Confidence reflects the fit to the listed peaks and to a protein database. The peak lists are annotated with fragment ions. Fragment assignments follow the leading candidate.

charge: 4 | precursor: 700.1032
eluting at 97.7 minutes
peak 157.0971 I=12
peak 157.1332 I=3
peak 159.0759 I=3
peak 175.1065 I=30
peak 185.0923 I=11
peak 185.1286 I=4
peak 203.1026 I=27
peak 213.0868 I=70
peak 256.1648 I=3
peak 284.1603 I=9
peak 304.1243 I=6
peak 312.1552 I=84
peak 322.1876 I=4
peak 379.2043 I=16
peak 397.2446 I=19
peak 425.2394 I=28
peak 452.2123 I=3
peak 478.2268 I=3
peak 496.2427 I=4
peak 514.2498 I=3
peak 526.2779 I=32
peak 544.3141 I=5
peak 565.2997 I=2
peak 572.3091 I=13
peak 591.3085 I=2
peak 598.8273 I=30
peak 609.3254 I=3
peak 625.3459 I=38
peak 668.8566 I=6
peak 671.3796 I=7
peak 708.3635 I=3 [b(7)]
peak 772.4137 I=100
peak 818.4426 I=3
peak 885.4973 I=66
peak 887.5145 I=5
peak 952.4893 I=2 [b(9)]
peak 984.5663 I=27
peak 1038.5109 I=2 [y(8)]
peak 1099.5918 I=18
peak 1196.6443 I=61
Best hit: IHEGASLPFFEVFVDAPLHVC(cam)EQR
Match confidence: 0.60
Other possibilities: none in contention
Precursor neutral mass: 2796.384 Da
Probable second peptide in the scan: TTPDVIFVFGFR, charge 2, m/z 699.87; its peaks: 203.10 b(2), 322.19 y(2), 514.25 b(5), 526.28 y(4), 625.35 y(5), 772.41 y(6), 885.50 y(7), 984.57 y(8), 1099.59 y(9), 1196.64 y(10)

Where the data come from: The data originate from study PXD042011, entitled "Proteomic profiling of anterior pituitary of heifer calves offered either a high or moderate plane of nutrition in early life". Sample organism: Bos taurus. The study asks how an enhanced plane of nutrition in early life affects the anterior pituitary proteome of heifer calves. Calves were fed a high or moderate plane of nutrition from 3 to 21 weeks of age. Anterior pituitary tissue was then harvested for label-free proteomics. Sample conditions: material: anterior pituitary; time: 21 weeks of age. The proteins had been digested by trypsin. Fragmentation: HCD; instrument: Q Exactive HF.